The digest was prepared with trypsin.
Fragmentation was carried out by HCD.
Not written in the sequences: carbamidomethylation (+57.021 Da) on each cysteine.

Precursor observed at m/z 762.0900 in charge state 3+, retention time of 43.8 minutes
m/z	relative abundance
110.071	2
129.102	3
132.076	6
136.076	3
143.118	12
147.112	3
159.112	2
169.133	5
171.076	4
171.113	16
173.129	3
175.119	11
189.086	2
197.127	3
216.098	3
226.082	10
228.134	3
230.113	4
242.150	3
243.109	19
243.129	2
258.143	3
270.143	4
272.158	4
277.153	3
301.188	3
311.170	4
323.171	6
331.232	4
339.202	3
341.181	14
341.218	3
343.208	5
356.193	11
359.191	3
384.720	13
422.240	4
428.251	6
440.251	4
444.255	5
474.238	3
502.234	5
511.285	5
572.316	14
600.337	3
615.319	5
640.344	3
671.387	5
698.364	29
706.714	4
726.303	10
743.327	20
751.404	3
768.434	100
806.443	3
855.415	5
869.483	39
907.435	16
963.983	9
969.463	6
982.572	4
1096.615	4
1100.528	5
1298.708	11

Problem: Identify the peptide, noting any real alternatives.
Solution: AVTSVTASAVVTTNLTPVQTPAR (confident)

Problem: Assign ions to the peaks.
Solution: 143.118 (a2) | 169.133 (internal-PV-CO) | 171.076 (internal-TS-H2O) | 171.113 (b2) | 175.119 (y1) | 189.086 (internal-TS) | 197.127 (internal-PV) | 216.098 (internal-TN) | 228.134 (internal-NL) | 230.113 (internal-QT) | 258.143 (internal-SAV) | 270.143 (internal-TPA) | 272.158 (b3) | 341.181 (b4-H2O) | 343.208 (y3) | 359.191 (b4) | 384.720 (y7^2+) | 440.251 (b5-H2O) | 444.255 (y4) | 572.316 (y5) | 671.387 (y6) | 751.404 (y7-NH3) | 768.434 (y7) | 869.483 (y8) | 982.572 (y9) | 1096.615 (y10) | 1298.708 (y12)

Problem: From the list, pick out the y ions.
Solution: y1, y3, y4, y5, y6, y7, y8, y9, y10 and y12.

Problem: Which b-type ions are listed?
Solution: b2, b3 and b4.

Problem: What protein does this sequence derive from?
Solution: E1A-binding protein p400 (EP400, Q96L91), residues 2705 to 2727.